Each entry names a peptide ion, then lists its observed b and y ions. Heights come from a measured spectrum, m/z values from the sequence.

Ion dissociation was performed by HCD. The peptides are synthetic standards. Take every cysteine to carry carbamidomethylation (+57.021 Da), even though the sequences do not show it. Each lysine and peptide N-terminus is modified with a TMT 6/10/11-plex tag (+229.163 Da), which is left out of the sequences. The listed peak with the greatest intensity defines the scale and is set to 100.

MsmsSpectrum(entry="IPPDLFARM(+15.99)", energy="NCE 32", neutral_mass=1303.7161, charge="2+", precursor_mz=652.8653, data={166.053: (3.0, "y1"), 343.254: (100.0, "b1"), 433.215: (3.0, "y7^2"), 440.307: (2.0, "b2"), 481.742: (19.0, "y8^2"), 540.260: (1.0, "y4"), 570.342: (8.0, "b8^2"), 652.387: (25.0, "b4"), 765.471: (8.0, "b5"), 768.371: (2.0, "y6"), 865.424: (4.0, "y7"), 912.539: (4.0, "b6"), 962.476: (61.0, "y8"), 983.576: (4.0, "b7")})

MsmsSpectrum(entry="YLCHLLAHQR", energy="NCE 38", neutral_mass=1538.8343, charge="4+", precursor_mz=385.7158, data={175.119: (29.0, "y1"), 220.622: (25.0, "y3^2"), 256.140: (9.0, "y4^2"), 292.172: (3.0, "y7^3"), 303.178: (48.0, "y2"), 312.682: (6.0, "y5^2"), 369.224: (2.0, "y6^2"), 393.234: (100.0, "b1"), 402.207: (32.0, "b4^2"), 437.754: (4.0, "y7^2"), 440.236: (27.0, "y3"), 458.749: (6.0, "b5^2"), 506.318: (40.0, "b2"), 511.274: (39.0, "y4"), 515.291: (1.0, "b6^2"), 624.358: (32.0, "y5"), 666.348: (36.0, "b3"), 737.442: (15.0, "y6"), 803.407: (8.0, "b4")})

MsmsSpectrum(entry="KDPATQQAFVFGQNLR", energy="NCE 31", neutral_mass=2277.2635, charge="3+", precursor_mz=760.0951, data={175.119: (25.0, "y1"), 351.731: (100.0, "b2^2"), 400.258: (2.0, "b3^2"), 435.776: (4.0, "b4^2"), 486.300: (7.0, "b5^2"), 550.329: (19.0, "b6^2"), 587.326: (11.0, "y5"), 614.359: (35.0, "b7^2"), 649.877: (46.0, "b8^2"), 702.455: (3.0, "b2"), 723.411: (34.0, "b9^2"), 734.394: (26.0, "y6"), 772.945: (31.0, "b10^2"), 833.463: (15.0, "y7"), 846.480: (8.0, "b11^2"), 870.545: (2.0, "b4"), 939.020: (2.0, "b13^2"), 980.531: (21.0, "y8"), 1051.568: (18.0, "y9"), 1052.583: (10.0, "b15^2"), 1179.627: (11.0, "y10"), 1307.686: (3.0, "y11"), 1408.733: (2.0, "y12"), 1576.823: (27.0, "y14")})

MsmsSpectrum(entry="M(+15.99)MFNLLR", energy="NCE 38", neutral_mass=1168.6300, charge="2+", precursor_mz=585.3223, data={175.119: (100.0, "y1"), 288.203: (5.0, "y2"), 377.206: (7.0, "b1"), 401.287: (3.0, "y3"), 508.246: (7.0, "b2"), 515.330: (4.0, "y4"), 655.315: (4.0, "b3"), 662.398: (10.0, "y5"), 769.357: (18.0, "b4"), 793.439: (18.0, "y6"), 882.442: (12.0, "b5"), 995.526: (2.0, "b6")})

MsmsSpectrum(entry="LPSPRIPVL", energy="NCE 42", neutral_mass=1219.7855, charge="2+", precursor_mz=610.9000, data={132.102: (2.0, "y1"), 231.170: (21.0, "y2"), 328.223: (25.0, "y3"), 343.254: (100.0, "b1"), 390.750: (73.0, "b5^2"), 391.250: (22.0, "y7^2"), 440.307: (4.0, "b2"), 441.307: (5.0, "y4"), 447.292: (4.0, "b6^2"), 495.819: (4.0, "b7^2"), 527.339: (34.0, "b3"), 545.353: (3.0, "b8^2"), 597.408: (1.0, "y5"), 694.461: (10.0, "y6"), 780.493: (1.0, "b5"), 781.493: (4.0, "y7"), 878.546: (64.0, "y8")})

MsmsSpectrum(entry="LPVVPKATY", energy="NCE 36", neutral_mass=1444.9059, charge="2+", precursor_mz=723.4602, data={343.254: (69.0, "b1"), 440.307: (3.0, "b2"), 539.375: (13.0, "b3"), 546.881: (5.0, "b6^2"), 552.337: (2.0, "y8^2"), 582.399: (5.0, "b7^2"), 632.923: (4.0, "b8^2"), 638.444: (21.0, "b4"), 711.424: (3.0, "y4"), 808.477: (100.0, "y5"), 907.545: (16.0, "y6"), 1006.613: (4.0, "y7"), 1103.666: (66.0, "y8")})

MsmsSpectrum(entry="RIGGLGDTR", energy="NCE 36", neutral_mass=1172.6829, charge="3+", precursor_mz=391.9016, data={175.119: (28.0, "y1"), 193.639: (7.0, "b1^2"), 276.167: (100.0, "y2"), 278.692: (1.0, "b3^2"), 307.203: (3.0, "b4^2"), 363.745: (2.0, "b5^2"), 386.271: (1.0, "b1"), 391.194: (3.0, "y3"), 448.215: (14.0, "y4"), 449.769: (76.0, "b7^2"), 500.293: (3.0, "b8^2"), 561.299: (4.0, "y5"), 618.321: (3.0, "y6"), 675.342: (3.0, "y7"), 783.504: (2.0, "b6"), 788.426: (2.0, "y8")})

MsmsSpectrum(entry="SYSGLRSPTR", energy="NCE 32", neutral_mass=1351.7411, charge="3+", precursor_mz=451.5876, data={175.119: (88.0, "y1"), 187.113: (9.0, "y3^2"), 230.629: (6.0, "y4^2"), 276.167: (3.0, "y2"), 308.680: (4.5, "y5^2"), 317.202: (13.4, "b1"), 365.222: (1.5, "y6^2"), 373.219: (40.3, "y3"), 393.733: (6.0, "y7^2"), 437.249: (40.3, "y8^2"), 447.256: (44.8, "b6^2"), 460.251: (71.6, "y4"), 480.266: (28.4, "b2"), 490.772: (26.9, "b7^2"), 518.780: (13.4, "y9^2"), 539.298: (9.0, "b8^2"), 567.298: (25.4, "b3"), 589.822: (83.6, "b9^2"), 624.319: (100.0, "b4"), 737.403: (20.9, "b5")})

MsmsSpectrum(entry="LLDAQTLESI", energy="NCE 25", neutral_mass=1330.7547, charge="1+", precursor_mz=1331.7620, data={343.254: (11.0, "b1"), 456.338: (21.0, "b2"), 571.365: (86.0, "b3"), 642.402: (29.0, "b4"), 770.461: (55.0, "b5"), 871.509: (54.0, "b6"), 984.593: (63.0, "b7"), 989.515: (2.0, "y9"), 1113.635: (100.0, "b8"), 1200.667: (45.0, "b9")})

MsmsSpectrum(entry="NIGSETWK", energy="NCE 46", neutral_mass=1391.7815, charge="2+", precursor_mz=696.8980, data={344.213: (100.0, "b1"), 376.276: (32.0, "y1"), 457.297: (16.0, "b2"), 514.319: (18.0, "b3"), 562.355: (16.0, "y2"), 601.351: (13.0, "b4"), 663.403: (9.0, "y3"), 730.393: (15.0, "b5"), 792.445: (2.0, "y4"), 831.441: (6.0, "b6"), 879.477: (2.0, "y5"), 936.499: (5.0, "y6"), 1049.583: (2.0, "y7")})

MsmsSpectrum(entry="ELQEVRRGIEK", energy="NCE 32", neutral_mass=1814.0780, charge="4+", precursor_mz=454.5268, data={359.213: (24.0, "b1"), 362.903: (100.0, "y7^3"), 376.276: (19.0, "y1"), 380.894: (4.0, "b7^3"), 399.902: (3.0, "b8^3"), 405.917: (2.0, "y8^3"), 416.266: (3.0, "y5^2"), 437.596: (2.0, "b9^3"), 472.297: (22.0, "b2"), 480.610: (7.0, "b10^3"), 486.298: (15.0, "y10^3"), 505.318: (18.0, "y2"), 543.851: (1.0, "y7^2"), 599.349: (1.0, "b8^2"), 600.355: (27.0, "b3"), 608.372: (1.0, "y8^2"), 618.402: (2.0, "y3"), 675.424: (4.0, "y4"), 720.412: (2.0, "b10^2"), 729.398: (32.0, "b4")})

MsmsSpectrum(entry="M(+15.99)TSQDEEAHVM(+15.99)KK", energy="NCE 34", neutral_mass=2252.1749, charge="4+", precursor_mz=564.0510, data={372.904: (59.0, "y5^3"), 376.276: (67.0, "y1"), 377.206: (8.0, "b1"), 396.583: (44.0, "y6^3"), 439.597: (23.0, "y7^3"), 440.788: (67.0, "y3^2"), 482.611: (39.0, "y8^3"), 490.322: (100.0, "y4^2"), 558.852: (94.0, "y5^2"), 565.285: (17.0, "b3"), 592.650: (22.0, "y11^3"), 594.370: (48.0, "y6^2"), 626.333: (9.0, "y12^3"), 637.780: (23.0, "b9^2"), 658.892: (21.0, "y7^2"), 687.314: (18.0, "b10^2"), 693.344: (22.0, "b4"), 723.413: (14.0, "y8^2"), 780.926: (17.0, "y9^2"), 808.371: (43.0, "b5"), 937.413: (15.0, "b6"), 1066.456: (16.0, "b7"), 1137.493: (16.0, "b8")})

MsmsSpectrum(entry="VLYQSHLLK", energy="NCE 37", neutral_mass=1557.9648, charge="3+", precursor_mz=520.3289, data={329.239: (13.0, "b1"), 370.255: (11.0, "y4^2"), 376.276: (44.0, "y1"), 413.771: (3.0, "y5^2"), 442.323: (31.0, "b2"), 479.271: (21.0, "b6^2"), 489.360: (100.0, "y2"), 535.813: (7.0, "b7^2"), 559.332: (2.0, "y7^2"), 592.355: (2.0, "b8^2"), 602.444: (66.0, "y3"), 605.386: (31.0, "b3"), 615.874: (3.0, "y8^2"), 733.445: (36.0, "b4"), 739.503: (9.0, "y4"), 820.477: (51.0, "b5"), 826.535: (7.0, "y5"), 954.593: (1.0, "y6"), 957.536: (3.0, "b6")})

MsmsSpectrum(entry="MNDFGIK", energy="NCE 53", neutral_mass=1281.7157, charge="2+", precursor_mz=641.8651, data={361.211: (54.0, "b1"), 376.276: (57.0, "y1"), 475.254: (32.0, "b2"), 489.360: (9.0, "y2"), 546.381: (12.0, "y3"), 590.281: (100.0, "b3"), 693.450: (7.0, "y4"), 737.349: (10.0, "b4"), 794.370: (11.0, "b5"), 808.477: (1.0, "y5")})